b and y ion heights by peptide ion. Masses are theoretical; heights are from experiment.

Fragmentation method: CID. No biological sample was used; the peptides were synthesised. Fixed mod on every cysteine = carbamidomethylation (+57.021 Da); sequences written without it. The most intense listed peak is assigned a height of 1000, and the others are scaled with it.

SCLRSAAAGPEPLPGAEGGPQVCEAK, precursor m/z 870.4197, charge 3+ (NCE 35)
507.223 | 133 [y4]
517.255 | 27 [b4]
550.761 | 80 [b11++]
599.288 | 120 [b12++]
606.292 | 40 [y5]
650.304 | 1000 [y13++]
655.830 | 493 [b13++]
675.324 | 40 [b6]
704.356 | 40 [b14++]
732.867 | 40 [b15++]
734.350 | 27 [y6]
746.361 | 147 [b7]
755.372 | 880 [y15++]
768.385 | 213 [b16++]
817.398 | 293 [b8]
819.893 | 53 [y16++]
831.403 | 133 [y7]
832.907 | 133 [b17++]
861.417 | 67 [b18++]
874.420 | 53 [b9]
888.424 | 120 [y8]
889.928 | 107 [b19++]
896.930 | 320 [y18++]
932.449 | 147 [y19++]
945.446 | 293 [y9]
967.967 | 40 [y20++]
1002.484 | 40 [b21++]
1003.486 | 40 [y21++]
1047.002 | 27 [y22++]
1052.018 | 267 [b22++]
1074.488 | 173 [y10]
1100.515 | 547 [b11]
1125.053 | 13 [y23++]
1132.033 | 53 [b23++]
1145.526 | 53 [y11]
1196.555 | 67 [b24++]
1197.568 | 40 [b12]
1202.547 | 53 [y12]
1232.073 | 67 [b25++]
1299.600 | 640 [y13]
1310.652 | 640 [b13]
1509.737 | 67 [y15]

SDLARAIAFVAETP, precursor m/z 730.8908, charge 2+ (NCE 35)
217.118 | 20 [y2]
399.727 | 10 [b8++]
417.198 | 30 [y4]
516.266 | 50 [y5]
522.795 | 20 [b10++]
543.289 | 10 [b5]
558.314 | 20 [b11++]
573.319 | 10 [y11++]
614.326 | 30 [b6]
622.835 | 130 [b12++]
663.335 | 50 [y6]
673.359 | 1000 [b13++]
798.447 | 70 [b8]
945.515 | 160 [b9]
1044.584 | 290 [b10]
1115.621 | 40 [b11]
1244.663 | 110 [b12]
1345.711 | 80 [b13]

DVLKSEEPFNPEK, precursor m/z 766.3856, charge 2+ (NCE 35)
328.187 | 50 [b3]
373.208 | 250 [y3]
456.282 | 50 [b4]
487.251 | 60 [y4]
543.314 | 60 [b5]
602.796 | 330 [y10++]
634.320 | 20 [y5]
659.338 | 350 [y11++]
672.356 | 60 [b6]
708.872 | 210 [y12++]
731.372 | 580 [y6]
801.399 | 160 [b7]
860.415 | 190 [y7]
989.457 | 210 [y8]
1045.520 | 50 [b9]
1076.490 | 1000 [y9]
1159.563 | 190 [b10]
1204.584 | 150 [y10]
1317.668 | 30 [y11]
1385.658 | 50 [b12]

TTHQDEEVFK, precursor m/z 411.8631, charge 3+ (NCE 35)
147.113 | 97 [y1]
197.128 | 16 [y3++]
203.103 | 48 [b2]
261.650 | 32 [y4++]
292.127 | 194 [b5++]
294.181 | 258 [y2]
340.162 | 113 [b3]
356.648 | 226 [b6++]
383.685 | 16 [y6++]
393.250 | 581 [y3]
421.170 | 48 [b7++]
447.714 | 194 [y7++]
468.220 | 16 [b4]
470.704 | 81 [b8++]
516.243 | 452 [y8++]
522.292 | 564 [y4]
544.238 | 48 [b9++]
566.767 | 1000 [y9++]
583.247 | 65 [b5]
651.335 | 161 [y5]
712.290 | 81 [b6]
766.362 | 16 [y6]
841.332 | 65 [b7]
894.420 | 32 [y7]
940.401 | 32 [b8]

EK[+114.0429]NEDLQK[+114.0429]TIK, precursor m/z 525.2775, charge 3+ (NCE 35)
243.619 | 30 [b3++]
260.197 | 80 [y2]
302.195 | 40 [y4++]
361.245 | 240 [y3]
366.224 | 120 [y5++]
372.188 | 20 [b2]
422.766 | 1000 [y6++]
480.280 | 100 [y7++]
486.231 | 40 [b3]
544.801 | 20 [y8++]
601.822 | 90 [y9++]
603.382 | 550 [y4]
607.294 | 40 [b8++]
615.273 | 20 [b4]
657.818 | 20 [b9++]
714.360 | 220 [b10++]
722.891 | 40 [y10++]
730.300 | 170 [b5]
731.441 | 480 [y5]
843.384 | 30 [b6]
844.525 | 70 [y6]
971.443 | 20 [b7]

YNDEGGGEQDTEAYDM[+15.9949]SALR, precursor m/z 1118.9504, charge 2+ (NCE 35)
359.240 | 50 [y3]
393.140 | 20 [b3]
446.272 | 110 [y4]
522.183 | 100 [b4]
579.205 | 20 [b5]
593.308 | 310 [y5]
644.280 | 250 [y11++]
693.247 | 40 [b7]
708.334 | 630 [y6]
801.341 | 50 [y14++]
822.290 | 90 [b8]
829.852 | 80 [y15++]
858.362 | 180 [y16++]
871.398 | 870 [y7]
922.884 | 120 [y17++]
942.435 | 1000 [y8]
950.349 | 250 [b9]
980.397 | 150 [y18++]
1037.419 | 90 [y19++]
1065.376 | 330 [b10]
1071.478 | 620 [y9]
1166.423 | 140 [b11]
1172.525 | 560 [y10]
1287.552 | 670 [y11]
1295.466 | 230 [b12]
1366.503 | 170 [b13]
1415.611 | 580 [y12]
1529.566 | 320 [b14]
1544.653 | 190 [y13]
1601.675 | 210 [y14]
1644.593 | 300 [b15]
1658.696 | 290 [y15]
1715.718 | 540 [y16]
1791.629 | 70 [b16]
1844.760 | 60 [y17]
1878.661 | 20 [b17]
1949.698 | 50 [b18]
1959.787 | 30 [y18]

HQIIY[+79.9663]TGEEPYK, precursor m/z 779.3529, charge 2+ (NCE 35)
266.125 | 260 [b2]
310.176 | 40 [y2]
361.671 | 150 [y6++]
379.209 | 160 [b3]
407.229 | 350 [y3]
492.293 | 120 [b4]
536.271 | 140 [y4]
590.252 | 230 [y9++]
624.768 | 20 [b10++]
646.794 | 10 [y10++]
665.314 | 60 [y5]
706.300 | 40 [b11++]
710.823 | 100 [y11++]
722.336 | 160 [y6]
735.323 | 210 [b5]
823.383 | 240 [y7]
836.370 | 40 [b6]
893.392 | 20 [b7]
1022.434 | 230 [b8]
1066.413 | 400 [y8]
1151.477 | 450 [b9]
1179.497 | 650 [y9]
1248.530 | 10 [b10]
1292.581 | 1000 [y10]
1411.593 | 50 [b11]
1420.640 | 10 [y11]